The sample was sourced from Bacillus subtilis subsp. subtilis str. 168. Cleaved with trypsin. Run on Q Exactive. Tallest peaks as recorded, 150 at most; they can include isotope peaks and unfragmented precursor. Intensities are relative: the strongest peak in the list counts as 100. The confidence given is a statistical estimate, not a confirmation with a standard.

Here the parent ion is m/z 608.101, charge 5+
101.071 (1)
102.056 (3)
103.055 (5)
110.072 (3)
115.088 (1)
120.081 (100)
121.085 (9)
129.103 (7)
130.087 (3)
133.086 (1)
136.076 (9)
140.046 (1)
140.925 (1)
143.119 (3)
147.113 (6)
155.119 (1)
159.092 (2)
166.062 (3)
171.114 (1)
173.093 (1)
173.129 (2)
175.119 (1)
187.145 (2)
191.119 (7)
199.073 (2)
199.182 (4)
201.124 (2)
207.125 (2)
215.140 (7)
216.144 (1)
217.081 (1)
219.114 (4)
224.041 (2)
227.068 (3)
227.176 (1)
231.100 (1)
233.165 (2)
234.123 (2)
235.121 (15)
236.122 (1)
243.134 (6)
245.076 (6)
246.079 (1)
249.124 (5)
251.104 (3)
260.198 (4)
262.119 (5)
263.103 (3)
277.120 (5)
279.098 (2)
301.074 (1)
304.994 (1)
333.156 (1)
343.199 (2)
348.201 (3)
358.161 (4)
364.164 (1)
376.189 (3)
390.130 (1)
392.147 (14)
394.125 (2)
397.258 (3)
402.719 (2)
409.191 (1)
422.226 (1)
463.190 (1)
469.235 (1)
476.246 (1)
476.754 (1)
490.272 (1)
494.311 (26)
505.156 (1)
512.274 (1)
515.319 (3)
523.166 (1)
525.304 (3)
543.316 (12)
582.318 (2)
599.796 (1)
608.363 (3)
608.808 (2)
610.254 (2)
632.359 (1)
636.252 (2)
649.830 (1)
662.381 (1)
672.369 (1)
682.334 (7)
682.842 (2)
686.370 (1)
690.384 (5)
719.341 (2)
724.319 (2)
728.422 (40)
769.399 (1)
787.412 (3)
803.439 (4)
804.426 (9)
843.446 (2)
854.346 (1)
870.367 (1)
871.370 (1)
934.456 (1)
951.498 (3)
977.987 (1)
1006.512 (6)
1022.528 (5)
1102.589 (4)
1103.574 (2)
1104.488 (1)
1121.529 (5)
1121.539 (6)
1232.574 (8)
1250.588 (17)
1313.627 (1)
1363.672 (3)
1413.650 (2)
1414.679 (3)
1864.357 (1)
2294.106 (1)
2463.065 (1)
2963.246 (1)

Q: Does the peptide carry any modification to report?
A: No reportable modification.

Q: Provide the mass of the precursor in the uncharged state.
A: The m/z less the proton mass (1.00728), all multiplied by 5, is 3035.469 Da.

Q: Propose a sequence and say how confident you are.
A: KVDSIFNFAFEDFIIEDYDPHPHIK
Posterior probability: 99%

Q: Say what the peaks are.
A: 102.056 immonium E, 110.072 immonium H, 120.081 immonium F, 121.085 immonium F isotope, 129.103 y1-H2O, 130.087 y1-NH3, 136.076 immonium Y, 147.113 y1, 173.129 internal-SI-CO, 191.119 internal-FA-CO, 199.182 internal-II-CO, 201.124 internal-SI, 207.125 internal-PH-CO, 215.140 internal-IE-CO, 216.144 internal-IE-CO isotope, 217.081 internal-ED-CO, 219.114 internal-FA, 227.068 internal-ED-H2O, 227.176 internal-II, 234.123 internal-FN-CO, 235.121 internal-PH, 236.122 internal-PH isotope, 243.134 internal-IE, 245.076 internal-ED, 246.079 internal-ED isotope, 249.124 internal-FE-CO, 251.104 internal-DY-CO, 260.198 y2, 262.119 internal-FN, 263.103 internal-DF, 277.120 internal-FE, 279.098 internal-DY, 333.156 internal-NFA, 343.199 b3, 348.201 internal-PHI, 358.161 internal-IED, 376.189 internal-DFI, 392.147 internal-FED, 394.125 internal-DYD, 397.258 y3, 402.719 b7 2+, 409.191 internal-FNF, 422.226 y7 2+, 469.235 internal-PHPH, 476.246 b8 2+, 494.311 y4, 515.319 a5, 523.166 internal-EDYD, 525.304 b5-H2O, 543.316 b5, 582.318 internal-PHPHI, 649.830 b11 2+, 672.369 b6-H2O, 682.334 y11 2+, 690.384 b6, 728.422 y6, 787.412 b7-NH3, 804.426 b7, 843.446 y7, 934.456 y15 2+, 951.498 b8, 1006.512 y8, 1022.528 b9, 1121.539 y9, 1232.574 y10-H2O, 1250.588 y10, 1363.672 y11

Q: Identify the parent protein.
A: Thymidylate synthase 2 (thyA2, P11044), residues 235 to 259.

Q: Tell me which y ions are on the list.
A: y1, y2, y3, y4, y6, y7, y8, y9, y10, y11 and y15.